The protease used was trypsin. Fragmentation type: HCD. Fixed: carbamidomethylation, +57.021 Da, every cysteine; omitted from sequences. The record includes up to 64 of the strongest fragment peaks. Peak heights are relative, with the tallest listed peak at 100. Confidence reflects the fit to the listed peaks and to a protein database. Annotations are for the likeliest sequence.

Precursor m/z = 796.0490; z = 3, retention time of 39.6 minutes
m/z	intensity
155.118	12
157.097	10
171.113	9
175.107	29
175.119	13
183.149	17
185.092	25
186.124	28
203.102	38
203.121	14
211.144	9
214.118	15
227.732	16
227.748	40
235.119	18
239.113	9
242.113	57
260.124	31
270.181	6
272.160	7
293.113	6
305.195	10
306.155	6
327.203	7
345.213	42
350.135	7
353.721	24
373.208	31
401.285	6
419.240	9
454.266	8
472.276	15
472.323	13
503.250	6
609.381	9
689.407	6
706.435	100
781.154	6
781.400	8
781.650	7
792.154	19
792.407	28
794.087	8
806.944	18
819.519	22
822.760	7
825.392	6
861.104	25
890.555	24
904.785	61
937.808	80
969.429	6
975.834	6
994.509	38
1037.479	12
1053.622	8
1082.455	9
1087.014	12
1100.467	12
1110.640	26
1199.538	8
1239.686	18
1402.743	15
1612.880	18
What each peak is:
186.12 a2
214.12 b2
825.39 y7
1037.48 y18++
1087.01 y19++
Proposed sequence: NVVFIDMGHSAYQVSVCAFNK
Confidence in the match: possible, 60%
Could also be: other - possible, 40%
Precursor neutral mass: 2385.125 Da
Further peaks fit a co-eluting peptide: TTGIVMDSGDGVTHTVPIYEGYALPHAILR, 4+, precursor 796.66. Ions: y1 175.12, b2 203.10, b3 260.12, b4 373.21, y3 401.29, b5 472.28, y4 472.32, y5 609.38, y6 706.44, y7 819.52, y8 890.56, y9 1053.62, y10 1110.64, y11 1239.69, y12 1402.74, y14 1612.88